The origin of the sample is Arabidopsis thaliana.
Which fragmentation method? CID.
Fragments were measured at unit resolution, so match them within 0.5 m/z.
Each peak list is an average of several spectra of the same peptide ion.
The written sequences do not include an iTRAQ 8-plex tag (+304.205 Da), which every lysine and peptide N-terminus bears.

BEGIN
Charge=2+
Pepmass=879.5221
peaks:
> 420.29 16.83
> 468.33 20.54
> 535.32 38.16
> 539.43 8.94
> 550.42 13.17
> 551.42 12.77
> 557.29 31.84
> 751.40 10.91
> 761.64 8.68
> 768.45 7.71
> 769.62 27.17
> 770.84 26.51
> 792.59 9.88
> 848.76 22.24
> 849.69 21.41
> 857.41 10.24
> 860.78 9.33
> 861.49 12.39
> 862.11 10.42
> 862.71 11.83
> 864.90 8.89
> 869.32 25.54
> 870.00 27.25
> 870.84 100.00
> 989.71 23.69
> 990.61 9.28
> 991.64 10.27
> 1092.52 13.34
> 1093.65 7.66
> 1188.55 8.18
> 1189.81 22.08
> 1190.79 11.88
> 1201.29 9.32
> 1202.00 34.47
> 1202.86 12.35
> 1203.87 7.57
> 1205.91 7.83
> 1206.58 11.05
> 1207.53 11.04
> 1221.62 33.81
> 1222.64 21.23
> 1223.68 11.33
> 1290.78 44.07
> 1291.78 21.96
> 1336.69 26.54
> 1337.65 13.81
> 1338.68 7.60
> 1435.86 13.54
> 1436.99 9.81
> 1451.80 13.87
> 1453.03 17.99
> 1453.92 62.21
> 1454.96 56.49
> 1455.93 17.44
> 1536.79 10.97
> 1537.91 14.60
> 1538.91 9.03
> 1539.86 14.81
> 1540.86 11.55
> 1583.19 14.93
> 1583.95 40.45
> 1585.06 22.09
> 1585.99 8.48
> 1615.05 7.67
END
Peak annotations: 468.33 [b1]; 557.29 [y5]; 751.40 [b4-H2O]; 769.62 [b4]; 792.59 [b9^2]; 870.84 [p-H2O^2]; 989.71 [y6]; 990.61 [y6+i]; 1189.81 [y8]; 1190.79 [y8+i]; 1202.00 [b5]; 1202.86 [b5+i]; 1290.78 [y9]; 1291.78 [y9+i]; 1583.95 [b9]; 1585.06 [b9+i]
Match: YTSIKPLGDR (very strong)
Formula: C65[13C]14H132N20[15N]2O22
Theoretical neutral mass: 1757.0297 Da
Cleavages seen: 5 of 9
Protein match: 20 kDa chaperonin, chloroplastic (CPN20, O65282)
Protein's organism: Arabidopsis thaliana